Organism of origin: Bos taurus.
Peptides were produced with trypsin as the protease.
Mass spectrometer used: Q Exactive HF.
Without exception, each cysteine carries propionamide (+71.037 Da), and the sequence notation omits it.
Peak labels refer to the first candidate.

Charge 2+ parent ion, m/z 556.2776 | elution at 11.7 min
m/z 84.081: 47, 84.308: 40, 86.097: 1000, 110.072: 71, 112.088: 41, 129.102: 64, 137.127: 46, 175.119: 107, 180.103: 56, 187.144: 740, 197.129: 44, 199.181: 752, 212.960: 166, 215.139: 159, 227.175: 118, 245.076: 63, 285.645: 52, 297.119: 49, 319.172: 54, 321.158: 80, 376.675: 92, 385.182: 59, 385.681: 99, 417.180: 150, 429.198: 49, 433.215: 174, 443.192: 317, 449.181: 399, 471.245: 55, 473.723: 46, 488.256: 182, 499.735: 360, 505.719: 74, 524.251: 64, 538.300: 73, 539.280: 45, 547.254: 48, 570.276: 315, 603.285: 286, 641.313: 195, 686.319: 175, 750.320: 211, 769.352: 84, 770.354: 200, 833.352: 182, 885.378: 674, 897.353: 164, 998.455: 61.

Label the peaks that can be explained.
175.119 -> y1+ | 319.172 -> y3+ | 433.215 -> y4+ | 570.276 -> y5+ | 285.645 -> y5++ | 641.313 -> y6+ | 321.158 -> y6++ | 770.354 -> y7+ | 385.681 -> y7++ | 885.378 -> y8+ | 443.192 -> y8++ | 998.455 -> y9+ | 499.735 -> y9++ | 227.175 -> b2+ | 471.245 -> b4+ | 376.675 -> y7-H2O++ | 199.181 -> a2+ | 245.076 -> internal DE | 429.198 -> internal IDEA | 86.097 -> imm L/I | 110.072 -> imm H | 112.088 -> imm R-NH3

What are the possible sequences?
IIDEAHNSGR
ID confidence: 99%
Apparently also in the isolation window: TLM(+15.99)M(+15.99)DANQR (2+), giving 215.139 -> b2+ | 488.256 -> y4+ | 603.285 -> y5+ | 750.320 -> y6+ | 897.353 -> y7+